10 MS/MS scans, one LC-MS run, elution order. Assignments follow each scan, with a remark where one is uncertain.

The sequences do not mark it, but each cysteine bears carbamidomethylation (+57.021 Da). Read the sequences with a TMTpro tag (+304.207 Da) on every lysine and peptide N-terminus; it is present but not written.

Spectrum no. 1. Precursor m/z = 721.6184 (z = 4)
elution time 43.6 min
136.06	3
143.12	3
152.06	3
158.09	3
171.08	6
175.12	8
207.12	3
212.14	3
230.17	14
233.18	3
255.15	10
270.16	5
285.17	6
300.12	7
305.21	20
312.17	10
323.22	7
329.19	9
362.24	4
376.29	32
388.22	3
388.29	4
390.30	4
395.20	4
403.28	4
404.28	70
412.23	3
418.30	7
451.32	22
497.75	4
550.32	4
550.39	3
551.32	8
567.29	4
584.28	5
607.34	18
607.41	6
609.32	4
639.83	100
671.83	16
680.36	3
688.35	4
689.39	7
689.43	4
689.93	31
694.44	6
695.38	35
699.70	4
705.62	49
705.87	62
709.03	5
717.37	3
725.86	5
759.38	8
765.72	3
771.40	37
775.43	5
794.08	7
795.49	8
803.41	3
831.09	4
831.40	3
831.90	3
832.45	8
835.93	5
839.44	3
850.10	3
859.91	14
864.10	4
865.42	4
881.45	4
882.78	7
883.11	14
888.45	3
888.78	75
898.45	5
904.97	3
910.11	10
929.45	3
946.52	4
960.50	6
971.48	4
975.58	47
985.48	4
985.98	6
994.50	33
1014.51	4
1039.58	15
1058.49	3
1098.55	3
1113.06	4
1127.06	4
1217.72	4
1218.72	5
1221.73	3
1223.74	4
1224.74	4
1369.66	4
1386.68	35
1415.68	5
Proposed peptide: GSTGPAGIRGPNGDAGRP[Oxidation]GEP[Oxidation]GLM[Oxidation]GPR (70%); or something unlisted (30%)
Matched peaks: 158.09 [y1-NH3] | 175.12 [y1] | 255.15 [y2-NH3] | 305.21 [whole tag] | 312.17 [y3-NH3] | 329.19 [y3] | 362.24 [b1] | 412.23 [y4-CH4SO] | 550.32 [b3] | 551.32 [b9(2+)] | 607.34 [b4] | 609.32 [b17(3+)] | 639.83 [y13-CH4SO(2+)] | 671.83 [y13(2+)] | 695.38 [y7-CH4SO] | 705.62 [p-CH4SO(4+)] | 705.87 [p-CH4SO(4+) M+1] | 709.03 [b20(3+)] | 717.37 [p-NH3(4+)] | 759.38 [y7] | 765.72 [b22(3+)] | 771.40 [b14(2+)] | 775.43 [b6] | 803.41 [b23(3+)] | 832.45 [b7] | 881.45 [y9-CH4SO] | 904.97 [b17-NH3(2+)] | 994.50 [y10-CH4SO] | 1058.49 [y10]

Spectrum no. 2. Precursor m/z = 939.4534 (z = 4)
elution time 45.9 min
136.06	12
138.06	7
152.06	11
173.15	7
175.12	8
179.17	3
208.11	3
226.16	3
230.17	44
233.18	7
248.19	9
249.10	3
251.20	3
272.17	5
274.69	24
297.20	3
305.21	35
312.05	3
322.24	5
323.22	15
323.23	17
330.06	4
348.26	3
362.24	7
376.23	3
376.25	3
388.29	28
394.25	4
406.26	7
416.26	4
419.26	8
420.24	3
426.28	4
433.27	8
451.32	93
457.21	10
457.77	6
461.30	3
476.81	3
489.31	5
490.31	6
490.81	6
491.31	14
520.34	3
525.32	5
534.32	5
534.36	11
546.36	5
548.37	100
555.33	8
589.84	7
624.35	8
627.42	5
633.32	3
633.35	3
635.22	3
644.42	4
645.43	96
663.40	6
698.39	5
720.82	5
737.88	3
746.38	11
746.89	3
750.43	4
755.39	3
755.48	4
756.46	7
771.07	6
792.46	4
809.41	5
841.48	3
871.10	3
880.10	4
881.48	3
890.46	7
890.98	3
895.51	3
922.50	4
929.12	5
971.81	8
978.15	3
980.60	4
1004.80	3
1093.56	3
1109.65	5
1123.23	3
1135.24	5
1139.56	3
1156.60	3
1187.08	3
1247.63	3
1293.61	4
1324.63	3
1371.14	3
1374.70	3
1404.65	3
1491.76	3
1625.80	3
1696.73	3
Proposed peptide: NKEES[Phospho]SEDEEKES[Phospho]EEEQPPK via the M+1 peak (80%); or NKEESS[Phospho]EDEEKES[Phospho]EEEQPPK via the M+1 peak (5%); or NKEES[Phospho]S[Phospho]EDEEKESEEEQPPK via the M+1 peak (5%)
Taxon: Mus musculus
Matched peaks (first sequence): 274.69 [y2(2+)] | 305.21 [whole tag] | 323.22 [y3(2+)] | 419.26 [b1] | 426.28 [b2(2+)] | 451.32 [y1] | 490.81 [b3(2+)] | 491.31 [b3(2+) M+1] | 548.37 [y2] | 555.33 [b4(2+)] | 589.84 [b5-H3PO4(2+)] | 627.42 [y3-H2O] | 633.35 [b6-H3PO4(2+)] | 645.43 [y3] | 755.39 [b8-H3PO4(2+)] | 755.48 [y4-H2O] | 756.46 [y4-NH3] | 980.60 [b3] | 1109.65 [b4]

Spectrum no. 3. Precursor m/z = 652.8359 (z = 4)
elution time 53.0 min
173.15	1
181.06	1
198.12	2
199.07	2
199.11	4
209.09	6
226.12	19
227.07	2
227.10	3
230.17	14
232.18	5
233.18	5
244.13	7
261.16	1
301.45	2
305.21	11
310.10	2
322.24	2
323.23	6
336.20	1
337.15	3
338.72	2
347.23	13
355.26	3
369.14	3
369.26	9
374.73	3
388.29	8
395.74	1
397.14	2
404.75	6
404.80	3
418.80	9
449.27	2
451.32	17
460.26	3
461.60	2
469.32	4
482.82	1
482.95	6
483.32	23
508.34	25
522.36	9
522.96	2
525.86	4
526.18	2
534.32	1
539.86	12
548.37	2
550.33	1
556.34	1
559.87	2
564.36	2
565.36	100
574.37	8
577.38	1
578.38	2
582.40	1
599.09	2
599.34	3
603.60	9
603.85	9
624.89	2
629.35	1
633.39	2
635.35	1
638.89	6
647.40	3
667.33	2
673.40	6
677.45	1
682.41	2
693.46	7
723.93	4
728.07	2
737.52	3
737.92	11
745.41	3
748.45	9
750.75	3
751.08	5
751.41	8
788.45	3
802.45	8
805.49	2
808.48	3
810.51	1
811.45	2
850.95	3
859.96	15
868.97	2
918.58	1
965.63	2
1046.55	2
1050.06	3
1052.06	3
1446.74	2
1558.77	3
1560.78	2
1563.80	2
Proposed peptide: none found

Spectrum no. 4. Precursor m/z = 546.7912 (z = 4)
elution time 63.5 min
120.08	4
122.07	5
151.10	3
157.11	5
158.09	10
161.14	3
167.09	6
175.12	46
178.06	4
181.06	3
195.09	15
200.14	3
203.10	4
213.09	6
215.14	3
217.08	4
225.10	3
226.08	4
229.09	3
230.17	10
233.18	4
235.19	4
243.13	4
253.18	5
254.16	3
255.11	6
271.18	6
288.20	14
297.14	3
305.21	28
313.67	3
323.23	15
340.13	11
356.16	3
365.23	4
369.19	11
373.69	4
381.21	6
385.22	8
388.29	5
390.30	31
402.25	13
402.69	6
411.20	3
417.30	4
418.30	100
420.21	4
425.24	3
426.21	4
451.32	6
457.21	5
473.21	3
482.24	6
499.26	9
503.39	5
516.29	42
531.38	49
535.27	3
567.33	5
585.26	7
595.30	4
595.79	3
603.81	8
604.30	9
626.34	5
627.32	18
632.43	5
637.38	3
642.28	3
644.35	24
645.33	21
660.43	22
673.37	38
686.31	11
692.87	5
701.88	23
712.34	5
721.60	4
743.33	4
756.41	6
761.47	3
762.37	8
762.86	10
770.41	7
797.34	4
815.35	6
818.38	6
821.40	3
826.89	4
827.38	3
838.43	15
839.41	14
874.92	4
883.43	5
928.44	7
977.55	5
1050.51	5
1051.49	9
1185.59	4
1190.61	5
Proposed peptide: LLETTDRPDGHQNNLR via the M+1 peak (80%); or LLETTDRPDGHQ[Deamidated]NNLR (10%)
Taxon: Mus musculus
Matched peaks (first sequence): 157.11 [y1-H2O] | 158.09 [y1-NH3] | 167.09 [internal GH-CO] | 175.12 [y1] | 195.09 [internal GH] | 203.10 [internal TT] | 213.09 [internal PD] | 215.14 [internal LE-CO] | 217.08 [internal TD] | 229.09 [internal NN] | 243.13 [internal LE] | 254.16 [internal RP] | 271.18 [y2-NH3] | 288.20 [y2] | 305.21 [whole tag] | 369.19 [internal DRP] | 385.22 [y3-NH3] | 390.30 [a1] | 402.25 [y3] | 411.20 [y7-NH3(2+)] | 418.30 [b1] | 426.21 [internal RPDG] | 499.26 [y4-NH3] | 503.39 [a2] | 516.29 [y4] | 531.38 [b2] | 567.33 [b7(2+)] | 595.30 [y10-NH3(2+)] | 603.81 [y10(2+)] | 627.32 [y5-NH3] | 632.43 [a3] | 644.35 [y5] | 660.43 [b3] | 673.37 [b9(2+)] | 692.87 [b10-H2O(2+)] | 701.88 [b10(2+)] | 761.47 [b4] | 762.37 [y13(2+)] | 762.86 [y13(2+) M+1] | 770.41 [b11(2+)] | 818.38 [y14-NH3(2+)] | 821.40 [y7-NH3] | 826.89 [y14(2+)] | 838.43 [y7] | 874.92 [y15-NH3(2+)] | 883.43 [y15(2+)] | 977.55 [b6] | 1050.51 [y9]

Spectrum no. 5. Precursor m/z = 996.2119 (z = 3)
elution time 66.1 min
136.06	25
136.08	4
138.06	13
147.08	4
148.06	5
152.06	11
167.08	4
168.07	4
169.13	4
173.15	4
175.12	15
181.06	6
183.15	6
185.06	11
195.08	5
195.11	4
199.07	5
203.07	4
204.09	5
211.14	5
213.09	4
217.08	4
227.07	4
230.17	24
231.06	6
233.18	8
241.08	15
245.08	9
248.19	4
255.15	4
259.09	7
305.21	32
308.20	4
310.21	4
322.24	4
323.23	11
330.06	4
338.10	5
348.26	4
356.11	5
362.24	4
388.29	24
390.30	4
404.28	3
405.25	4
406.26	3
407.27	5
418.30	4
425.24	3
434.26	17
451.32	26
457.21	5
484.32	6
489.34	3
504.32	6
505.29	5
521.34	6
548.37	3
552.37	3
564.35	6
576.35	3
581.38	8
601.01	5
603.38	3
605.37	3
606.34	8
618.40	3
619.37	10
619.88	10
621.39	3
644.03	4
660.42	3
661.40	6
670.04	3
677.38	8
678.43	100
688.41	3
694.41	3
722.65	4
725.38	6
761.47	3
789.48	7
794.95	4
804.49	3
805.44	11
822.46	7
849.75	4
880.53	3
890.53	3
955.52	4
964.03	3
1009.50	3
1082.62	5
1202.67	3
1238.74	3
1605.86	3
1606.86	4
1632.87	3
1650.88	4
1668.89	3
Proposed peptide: EATAQKPTASSGS[Phospho]TVTTPPPLVR via the M+2 peak (25%); or EATAQKPTASS[Phospho]GSTVTTPPPLVR via the M+2 peak (20%); or EATAQKPTASSGST[Phospho]VTTPPPLVR via the M+2 peak (15%); or EATAQKPTAS[Phospho]SGSTVTTPPPLVR via the M+2 peak (15%); or something unlisted (25%)
Matched peaks (first sequence): 175.12 [y1] | 305.21 [whole tag] | 308.20 [internal PPL] | 310.21 [internal PLV] | 405.25 [internal PPPL] | 406.26 [a1] | 407.27 [internal PPLV] | 434.26 [b1] | 484.32 [y4] | 504.32 [internal PPPLV] | 505.29 [b2] | 564.35 [y5-NH3] | 581.38 [y5] | 606.34 [b3] | 619.37 [b6(2+)] | 619.88 [b6(2+) M+1] | 661.40 [y6-NH3] | 677.38 [b4] | 678.43 [y6] | 761.47 [y7-H2O] | 805.44 [b5] | 880.53 [y8]

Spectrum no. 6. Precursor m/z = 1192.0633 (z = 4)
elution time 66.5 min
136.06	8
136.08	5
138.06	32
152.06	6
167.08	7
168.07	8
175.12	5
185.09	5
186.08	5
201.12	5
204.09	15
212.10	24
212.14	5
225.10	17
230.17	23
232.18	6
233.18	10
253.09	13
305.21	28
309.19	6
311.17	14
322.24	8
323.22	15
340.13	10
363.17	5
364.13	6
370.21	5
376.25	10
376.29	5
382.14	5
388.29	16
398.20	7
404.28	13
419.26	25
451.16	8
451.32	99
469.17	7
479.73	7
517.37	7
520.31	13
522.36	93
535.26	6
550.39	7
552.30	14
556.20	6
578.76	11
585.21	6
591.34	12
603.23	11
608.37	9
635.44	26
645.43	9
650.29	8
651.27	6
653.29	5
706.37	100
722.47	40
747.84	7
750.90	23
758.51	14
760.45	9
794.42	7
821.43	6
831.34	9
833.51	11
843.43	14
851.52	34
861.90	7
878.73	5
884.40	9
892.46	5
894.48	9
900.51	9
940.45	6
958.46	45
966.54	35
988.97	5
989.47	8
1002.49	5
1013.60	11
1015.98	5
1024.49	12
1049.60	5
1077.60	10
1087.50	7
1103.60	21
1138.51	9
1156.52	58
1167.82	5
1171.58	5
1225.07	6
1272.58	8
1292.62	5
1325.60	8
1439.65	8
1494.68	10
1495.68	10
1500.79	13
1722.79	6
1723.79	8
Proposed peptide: NTADHDES[Phospho]PPRTPTGNAPSSESDIDISSPNVSHDESIAK via the M+2 peak (95%)
Mods: phosphorylation on S8
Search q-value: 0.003
Taxon: Mus musculus
Matched peaks: 167.08 [internal PS-H2O] | 185.09 [internal PS] | 201.12 [internal IS] | 212.10 [internal PN] | 225.10 [internal SH] | 253.09 [internal DH] | 305.21 [whole tag] | 311.17 [internal PNV] | 340.13 [internal SHD] | 364.13 [internal HDE-H2O] | 382.14 [internal HDE] | 398.20 [internal SPNV] | 419.26 [b1] | 451.32 [y1] | 469.17 [internal SHDE] | 479.73 [b6(2+)] | 520.31 [b2] | 522.36 [y2] | 535.26 [internal PNVSH] | 552.30 [y7(2+)] | 578.76 [b8-H3PO4(2+)] | 591.34 [b3] | 603.23 [internal PSSESD] | 635.44 [y3] | 650.29 [internal PNVSHD] | 706.37 [b4] | 722.47 [y4] | 750.90 [y11(2+)] | 794.42 [y12(2+)] | 833.51 [y5-H2O] | 843.43 [b5] | 851.52 [y5] | 894.48 [y14(2+)] | 940.45 [b6-H2O] | 958.46 [b6] | 966.54 [y6] | 988.97 [b16-H3PO4(2+)] | 989.47 [b16-H3PO4(2+) M+1] | 1024.49 [b17-H3PO4(2+)] | 1087.50 [b7] | 1103.60 [y7] | 1156.52 [b8-H3PO4] | 1325.60 [b23-H3PO4(2+)] | 1439.65 [b25-H3PO4(2+)] | 1500.79 [y11]

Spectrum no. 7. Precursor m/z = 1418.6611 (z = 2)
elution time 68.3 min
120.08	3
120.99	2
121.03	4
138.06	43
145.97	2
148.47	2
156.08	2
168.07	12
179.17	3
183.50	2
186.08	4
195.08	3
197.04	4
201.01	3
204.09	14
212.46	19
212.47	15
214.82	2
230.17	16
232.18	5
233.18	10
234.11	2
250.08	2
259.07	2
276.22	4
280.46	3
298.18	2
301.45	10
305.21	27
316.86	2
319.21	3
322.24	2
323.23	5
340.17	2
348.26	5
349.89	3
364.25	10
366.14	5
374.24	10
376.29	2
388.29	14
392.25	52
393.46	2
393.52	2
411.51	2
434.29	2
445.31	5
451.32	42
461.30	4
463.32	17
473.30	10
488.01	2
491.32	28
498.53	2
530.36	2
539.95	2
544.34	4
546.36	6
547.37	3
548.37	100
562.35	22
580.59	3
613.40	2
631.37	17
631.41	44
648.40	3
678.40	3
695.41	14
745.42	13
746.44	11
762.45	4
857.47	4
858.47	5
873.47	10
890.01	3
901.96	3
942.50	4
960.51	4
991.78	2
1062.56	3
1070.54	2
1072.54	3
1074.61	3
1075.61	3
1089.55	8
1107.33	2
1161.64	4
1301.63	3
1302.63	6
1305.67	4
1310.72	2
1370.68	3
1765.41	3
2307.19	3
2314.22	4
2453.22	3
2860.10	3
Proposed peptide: SVAS[Phospho]NQSEMEYSSLQDM[Oxidation]PK via the M+1 peak (85%); or something unlisted (15%)
Mods: phosphorylation on S4 and oxidation on M17
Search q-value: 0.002
Taxon: Mus musculus
Matched peaks: 305.21 [whole tag] | 364.25 [a1] | 392.25 [b1] | 434.29 [y1-NH3] | 451.32 [y1] | 463.32 [a2] | 473.30 [b2-H2O] | 491.32 [b2] | 530.36 [y2-H2O] | 544.34 [b3-H2O] | 548.37 [y2] | 562.35 [b3] | 631.37 [b4-H3PO4] | 631.41 [y3-CH4SO] | 695.41 [y3] | 745.42 [b5-H3PO4] | 746.44 [y4-CH4SO] | 873.47 [b6-H3PO4] | 960.51 [b7-H3PO4] | 1074.61 [y7-CH4SO] | 1075.61 [y7-CH4SO M+1] | 1089.55 [b8-H3PO4] | 1161.64 [y8-CH4SO]

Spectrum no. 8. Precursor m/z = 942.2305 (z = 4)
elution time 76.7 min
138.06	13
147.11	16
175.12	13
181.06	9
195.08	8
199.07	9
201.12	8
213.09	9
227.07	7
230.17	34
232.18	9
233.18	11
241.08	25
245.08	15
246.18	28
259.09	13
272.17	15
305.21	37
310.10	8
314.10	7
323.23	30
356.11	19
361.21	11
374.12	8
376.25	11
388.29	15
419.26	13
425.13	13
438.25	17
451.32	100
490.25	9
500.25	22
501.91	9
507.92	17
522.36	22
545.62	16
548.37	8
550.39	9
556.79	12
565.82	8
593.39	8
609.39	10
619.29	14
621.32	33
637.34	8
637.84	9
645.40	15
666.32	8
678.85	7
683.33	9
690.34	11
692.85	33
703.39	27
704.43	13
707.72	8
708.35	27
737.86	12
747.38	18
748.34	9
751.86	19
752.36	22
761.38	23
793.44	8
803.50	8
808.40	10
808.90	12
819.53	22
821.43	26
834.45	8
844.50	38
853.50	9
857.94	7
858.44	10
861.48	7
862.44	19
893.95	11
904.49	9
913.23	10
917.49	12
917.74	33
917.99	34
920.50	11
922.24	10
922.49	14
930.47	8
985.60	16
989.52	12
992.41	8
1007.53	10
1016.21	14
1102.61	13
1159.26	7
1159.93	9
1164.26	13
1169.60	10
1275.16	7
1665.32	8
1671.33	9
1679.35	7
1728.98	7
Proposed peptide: NSDSIVSLPQSDRSS[Phospho]SSSQESLNRPLSAK via the M+1 peak (35%); or NSDSIVSLPQS[Phospho]DRSSSSSQESLNRPLSAK via the M+1 peak (25%); or NSDSIVSLPQSDRS[Phospho]SSSSQESLNRPLSAK via the M+1 peak (20%); or something unlisted (20%)
Matched peaks (first sequence): 305.21 [whole tag] | 419.26 [b1] | 451.32 [y1] | 522.36 [y2] | 609.39 [y3] | 621.32 [b3] | 645.40 [y9(2+)] | 690.34 [b4-H2O] | 708.35 [b4] | 793.44 [a5] | 819.53 [y5] | 821.43 [b5] | 904.49 [y14(2+)] | 917.49 [p-H3PO4(4+)] | 917.74 [p-H3PO4(4+) M+1] | 917.99 [p-H3PO4(4+) M+2] | 920.50 [b6] | 930.47 [b15-H3PO4(2+)] | 989.52 [b7-H2O] | 1007.53 [b7] | 1102.61 [b8-H2O] | 1665.32 [y28-NH3(2+)]

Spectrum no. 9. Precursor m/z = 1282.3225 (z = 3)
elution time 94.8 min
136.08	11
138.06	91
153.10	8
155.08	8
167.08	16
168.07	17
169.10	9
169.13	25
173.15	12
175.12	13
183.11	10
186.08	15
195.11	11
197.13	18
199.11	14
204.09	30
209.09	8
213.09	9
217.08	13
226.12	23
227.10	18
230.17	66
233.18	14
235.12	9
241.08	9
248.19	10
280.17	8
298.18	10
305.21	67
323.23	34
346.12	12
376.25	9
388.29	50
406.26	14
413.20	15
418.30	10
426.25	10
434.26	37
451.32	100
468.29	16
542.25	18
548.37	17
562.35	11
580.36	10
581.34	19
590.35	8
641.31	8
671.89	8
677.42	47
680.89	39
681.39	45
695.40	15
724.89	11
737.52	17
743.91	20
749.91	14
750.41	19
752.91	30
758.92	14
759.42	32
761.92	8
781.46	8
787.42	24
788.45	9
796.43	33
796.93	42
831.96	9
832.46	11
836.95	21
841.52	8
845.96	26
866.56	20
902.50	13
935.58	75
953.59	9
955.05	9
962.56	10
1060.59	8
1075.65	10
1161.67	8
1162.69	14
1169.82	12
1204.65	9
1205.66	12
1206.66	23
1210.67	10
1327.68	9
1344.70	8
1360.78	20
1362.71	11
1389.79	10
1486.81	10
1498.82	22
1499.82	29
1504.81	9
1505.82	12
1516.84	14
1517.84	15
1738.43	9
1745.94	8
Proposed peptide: EKS[Phospho]PEIDDSVIVIDSS[Phospho]PTSIREPEK via the M+2 peak (85%); or EKS[Phospho]PEIDDSVIVIDS[Phospho]SPTSIREPEK via the M+2 peak (5%); or EKSPEIDDS[Phospho]VIVIDSS[Phospho]PTSIREPEK via the M+2 peak (5%)
Mods: phosphorylation on S3 and phosphorylation on S16
Taxon: Mus musculus
Matched peaks (first sequence): 305.21 [whole tag] | 406.26 [a1] | 434.26 [b1] | 451.32 [y1] | 468.29 [b3-H3PO4(2+)] | 562.35 [y2-H2O] | 580.36 [y2] | 581.34 [b5-H3PO4(2+)] | 671.89 [y9-H2O(2+)] | 677.42 [y3] | 680.89 [y9(2+)] | 681.39 [y9(2+) M+1] | 695.40 [b7-H3PO4(2+)] | 752.91 [b8-H3PO4(2+)] | 758.92 [y11-H3PO4(2+)] | 759.42 [y11-H3PO4(2+) M+1] | 788.45 [y4-H2O] | 796.43 [b9-H3PO4(2+)] | 796.93 [b9-H3PO4(2+) M+1] | 845.96 [b10-H3PO4(2+)] | 866.56 [b2] | 902.50 [b11-H3PO4(2+)] | 935.58 [b3-H3PO4] | 962.56 [y5] | 1075.65 [y6] | 1161.67 [b5-H3PO4] | 1162.69 [y7] | 1360.78 [y9] | 1389.79 [b7-H3PO4] | 1504.81 [b8-H3PO4] | 1505.82 [b8-H3PO4 M+1] | 1516.84 [y11-H3PO4] | 1517.84 [y11-H3PO4 M+1]

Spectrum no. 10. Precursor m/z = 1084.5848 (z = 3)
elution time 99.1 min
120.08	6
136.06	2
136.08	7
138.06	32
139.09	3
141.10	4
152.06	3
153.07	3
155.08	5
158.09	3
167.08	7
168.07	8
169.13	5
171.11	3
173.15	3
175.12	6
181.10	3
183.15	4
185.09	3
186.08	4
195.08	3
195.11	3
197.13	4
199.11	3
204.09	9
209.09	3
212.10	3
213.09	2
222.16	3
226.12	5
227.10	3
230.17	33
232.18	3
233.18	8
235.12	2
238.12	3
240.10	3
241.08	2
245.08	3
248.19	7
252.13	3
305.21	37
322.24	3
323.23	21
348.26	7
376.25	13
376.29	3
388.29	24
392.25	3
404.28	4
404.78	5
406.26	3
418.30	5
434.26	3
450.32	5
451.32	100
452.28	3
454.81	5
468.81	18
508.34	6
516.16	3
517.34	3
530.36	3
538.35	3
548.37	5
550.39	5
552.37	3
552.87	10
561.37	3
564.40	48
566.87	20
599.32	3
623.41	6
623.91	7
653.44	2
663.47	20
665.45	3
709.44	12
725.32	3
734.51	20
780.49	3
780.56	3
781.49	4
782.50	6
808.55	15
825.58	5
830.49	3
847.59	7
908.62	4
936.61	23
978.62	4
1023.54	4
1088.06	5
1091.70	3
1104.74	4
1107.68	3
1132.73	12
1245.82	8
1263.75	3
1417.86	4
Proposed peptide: AKQPVIGDQNSDS[Phospho]DEMLAVLK via the M+1 peak (55%); or AKQPVIGDQNS[Phospho]DSDEMLAVLK via the M+1 peak (40%)
Taxon: Mus musculus
Matched peaks (first sequence): 169.13 [internal PV-CO] | 171.11 [internal IG] | 197.13 [internal PV] | 226.12 [internal QP] | 245.08 [internal DE] | 305.21 [whole tag] | 348.26 [a1] | 376.25 [b1] | 404.78 [b2(2+)] | 451.32 [y1] | 468.81 [b3(2+)] | 517.34 [b4(2+)] | 561.37 [internal KQ] | 564.40 [y2] | 566.87 [b5(2+)] | 623.41 [b6(2+)] | 623.91 [b6(2+) M+1] | 663.47 [y3] | 709.44 [b8(2+)] | 734.51 [y4] | 780.56 [a2] | 808.55 [b2] | 830.49 [b10(2+)] | 847.59 [y5] | 908.62 [a3] | 936.61 [b3] | 1023.54 [b14-H3PO4(2+)] | 1088.06 [b15-H3PO4(2+)] | 1104.74 [a5] | 1107.68 [y7] | 1132.73 [b5] | 1245.82 [b6] | 1417.86 [b8]

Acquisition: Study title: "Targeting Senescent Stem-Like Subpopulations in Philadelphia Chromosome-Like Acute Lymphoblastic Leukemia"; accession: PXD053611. The analysed material came from Mus musculus. Sample details: run type: fraction series; material: leukemia cells from xenograft; health: CRLF2-rearranged Ph-like B-cell acute lymphoblastic leukemia; treatment: ruxolitinib in vivo; extract: TiO2 phosphopeptide enrichment; mixed channels: ruxolitinib 0, 3, 7, 28, 56 days in two xenograft models; fraction: 17. Proteins were subjected to digestion with trypsin. Run on Q Exactive HF, fragmented with HCD.